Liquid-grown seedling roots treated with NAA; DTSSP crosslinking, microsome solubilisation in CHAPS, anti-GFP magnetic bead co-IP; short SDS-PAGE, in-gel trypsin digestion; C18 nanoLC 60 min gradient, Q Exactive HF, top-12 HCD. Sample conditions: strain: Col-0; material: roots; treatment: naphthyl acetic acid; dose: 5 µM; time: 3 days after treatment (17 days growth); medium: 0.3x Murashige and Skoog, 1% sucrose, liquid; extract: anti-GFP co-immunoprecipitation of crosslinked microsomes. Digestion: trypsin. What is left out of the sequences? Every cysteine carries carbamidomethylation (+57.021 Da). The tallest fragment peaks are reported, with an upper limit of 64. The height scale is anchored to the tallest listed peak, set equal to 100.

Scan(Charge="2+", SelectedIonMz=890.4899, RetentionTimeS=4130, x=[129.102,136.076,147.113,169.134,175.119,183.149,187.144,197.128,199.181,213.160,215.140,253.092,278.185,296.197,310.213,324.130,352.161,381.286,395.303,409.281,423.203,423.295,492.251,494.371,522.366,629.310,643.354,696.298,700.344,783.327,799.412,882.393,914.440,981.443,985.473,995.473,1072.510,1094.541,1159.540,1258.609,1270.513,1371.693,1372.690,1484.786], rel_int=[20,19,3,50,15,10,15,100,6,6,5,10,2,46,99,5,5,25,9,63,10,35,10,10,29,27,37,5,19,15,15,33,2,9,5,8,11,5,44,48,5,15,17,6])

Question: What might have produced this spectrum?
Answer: VPVLIVSSADVAHDVMK (confidence 99%)

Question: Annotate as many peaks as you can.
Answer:
* 129.10 = y_1-18
* 147.11 = y_1
* 169.13 = a_2
* 197.13 = b_2
* 213.16 = int(VL)
* 253.09 = int(HD)
* 278.19 = b_3-18
* 296.20 = b_3
* 310.21 = int(PVL)
* 324.13 = int(AHD)
* 352.16 = int(HDV)
* 381.29 = a_4
* 409.28 = b_4
* 423.30 = int(PVLI)
* 492.25 = y_4
* 494.37 = a_5
* 522.37 = b_5
* 629.31 = y_5
* 700.34 = y_6
* 799.41 = y_7
* 914.44 = y_8
* 985.47 = y_9
* 1072.51 = y_10
* 1159.54 = y_11
* 1258.61 = y_12
* 1371.69 = y_13
* 1372.69 = y_13 13C
* 1484.79 = y_14

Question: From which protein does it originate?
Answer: Cytochrome P450 71A16 (CYP71A16, Q9FH66), residues 74 to 90; it is shared, with other genes numbering 4.

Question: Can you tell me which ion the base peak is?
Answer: m/z 197.128 is due to b_2, that is, the first 2 residues (VP), charge 1+.

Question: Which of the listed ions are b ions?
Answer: b2, b3, b4 and b5.

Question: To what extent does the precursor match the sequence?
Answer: m/z calculated: 890.4873. Resulting error: +2.9 ppm.